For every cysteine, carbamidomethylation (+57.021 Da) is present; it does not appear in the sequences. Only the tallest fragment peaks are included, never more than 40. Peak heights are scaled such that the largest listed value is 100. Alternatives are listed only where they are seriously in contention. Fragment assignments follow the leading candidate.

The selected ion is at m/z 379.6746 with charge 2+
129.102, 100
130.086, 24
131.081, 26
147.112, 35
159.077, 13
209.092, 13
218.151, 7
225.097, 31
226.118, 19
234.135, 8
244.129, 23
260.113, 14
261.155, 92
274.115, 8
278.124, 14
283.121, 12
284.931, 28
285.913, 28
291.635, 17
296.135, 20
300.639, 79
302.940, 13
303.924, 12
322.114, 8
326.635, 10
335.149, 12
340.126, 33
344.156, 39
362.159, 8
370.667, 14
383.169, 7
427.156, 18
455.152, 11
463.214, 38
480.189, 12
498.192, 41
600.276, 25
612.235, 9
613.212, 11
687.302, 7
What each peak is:
147.11  y1+
261.16  y2+
463.21  y4+
600.28  y5+
300.64  y5++
687.30  y6+
344.16  y6++
159.08  b2+
296.14  b3+
383.17  b4+
498.19  b5+
612.24  b6+
129.10  y1-H2O+
130.09  y1-NH3+
244.13  y2-NH3+
291.64  y5-H2O++
335.15  y6-H2O++
278.12  b3-H2O+
131.08  a2+
370.67  parent-H2O++
225.10  internal SH
322.11  internal HSD-H2O
340.13  internal HSD
427.16  internal SHSD
Candidate: ASHSDNK (secure, 99%)
PTMs: none
Monoisotopic mass: 757.3355 Da
Precursor mass error: -1.1 ppm
Share of listed intensity explained: 77%
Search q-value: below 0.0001
Protein: Saxitoxin and tetrodotoxin-binding protein 1 (A0A8C4IPC3)
Protein positions: 165-171
Taxon: Dicentrarchus labrax
Neutral mass: 757.335 Da

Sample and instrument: Sample from Dicentrarchus labrax. The study characterises the serum proteome of European sea bass by shotgun proteomics and compares serum from fish vaccinated against red-spotted grouper nervous necrosis nodavirus (RGNNV) with serum from unvaccinated fish. Sample conditions: material: blood serum. Enzyme used for proteolysis: trypsin. Tandem mass spectra were obtained on Orbitrap Exploris 480.